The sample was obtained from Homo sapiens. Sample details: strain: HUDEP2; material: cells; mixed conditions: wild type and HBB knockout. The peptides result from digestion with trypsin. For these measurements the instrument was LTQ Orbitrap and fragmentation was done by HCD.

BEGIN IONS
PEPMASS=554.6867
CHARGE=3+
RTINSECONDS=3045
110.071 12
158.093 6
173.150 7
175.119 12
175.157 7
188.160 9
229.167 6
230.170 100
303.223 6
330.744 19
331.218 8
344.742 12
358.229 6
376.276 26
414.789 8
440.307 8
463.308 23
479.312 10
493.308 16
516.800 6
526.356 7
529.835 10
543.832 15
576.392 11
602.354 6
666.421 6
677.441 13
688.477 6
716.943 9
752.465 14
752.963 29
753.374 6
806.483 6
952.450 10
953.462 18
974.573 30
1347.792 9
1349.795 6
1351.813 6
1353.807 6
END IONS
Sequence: [TMT6plex]-TK[TMT6plex]PAETLSK[TMT6plex] (prob. 99%)
Modifications: a TMT 6/10/11-plex tag on the N-terminus, a TMT 6/10/11-plex tag on K2 and a TMT 6/10/11-plex tag on K9; Elemental formula: C66[13C]12H135N14[15N]3O21; Precursor error: +3.0 ppm; Explained intensity: 54%; Bond coverage: 7 of 8; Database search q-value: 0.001; Observed mass: 1661.038 Da; Specificity: one end was not made by the enzyme
Matched peaks: tag ion = 230.170 | a1 = 303.223 | b1 = 331.218 | b2^2+ = 344.742 | y1 = 376.276 | y2 = 463.308 | b5^2+ = 493.308 | int(K[TMT6plex]PA) = 526.356 | b6^2+ = 543.832 | y3 = 576.392 | y8^2+ = 666.421 | y4 = 677.441 | b2 = 688.477 | y5 = 806.483 | y7 = 974.573